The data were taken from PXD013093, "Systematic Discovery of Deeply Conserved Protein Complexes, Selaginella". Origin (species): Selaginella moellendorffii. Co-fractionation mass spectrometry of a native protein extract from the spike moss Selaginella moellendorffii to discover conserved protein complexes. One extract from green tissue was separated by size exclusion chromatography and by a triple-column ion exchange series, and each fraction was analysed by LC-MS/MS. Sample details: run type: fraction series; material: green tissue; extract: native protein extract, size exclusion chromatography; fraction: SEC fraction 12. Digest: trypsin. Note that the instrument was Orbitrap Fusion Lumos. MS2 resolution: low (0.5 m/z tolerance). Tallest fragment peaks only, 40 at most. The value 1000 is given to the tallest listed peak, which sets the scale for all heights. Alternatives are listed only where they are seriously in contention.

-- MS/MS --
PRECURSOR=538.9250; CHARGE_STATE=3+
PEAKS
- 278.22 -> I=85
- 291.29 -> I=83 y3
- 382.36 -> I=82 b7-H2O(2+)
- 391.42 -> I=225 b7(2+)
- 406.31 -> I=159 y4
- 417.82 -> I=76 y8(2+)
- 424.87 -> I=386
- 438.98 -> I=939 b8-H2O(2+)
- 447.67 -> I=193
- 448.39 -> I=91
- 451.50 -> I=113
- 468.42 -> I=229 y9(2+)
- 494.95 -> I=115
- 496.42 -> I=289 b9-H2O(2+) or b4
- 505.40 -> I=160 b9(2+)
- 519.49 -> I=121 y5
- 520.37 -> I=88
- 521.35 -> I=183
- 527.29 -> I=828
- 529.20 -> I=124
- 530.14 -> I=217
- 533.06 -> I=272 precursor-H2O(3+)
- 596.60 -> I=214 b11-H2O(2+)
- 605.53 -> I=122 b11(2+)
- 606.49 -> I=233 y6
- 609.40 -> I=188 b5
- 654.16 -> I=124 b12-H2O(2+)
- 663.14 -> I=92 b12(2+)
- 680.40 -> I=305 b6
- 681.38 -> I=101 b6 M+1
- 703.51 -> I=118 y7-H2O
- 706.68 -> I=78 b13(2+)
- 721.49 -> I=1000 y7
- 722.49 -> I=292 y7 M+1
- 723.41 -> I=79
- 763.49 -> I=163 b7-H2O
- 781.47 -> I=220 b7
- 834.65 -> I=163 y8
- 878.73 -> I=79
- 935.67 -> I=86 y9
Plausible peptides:
- HNDELATLDSLDSGK [99%]
Modifications: none
Formula: C66H107N19O28
Mass error: -0.1 ppm
Intensity explained: 70%
Backbone bonds with an ion: 9 of 14
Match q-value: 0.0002
Residues the ladder does not order: H1-L5, G14-K15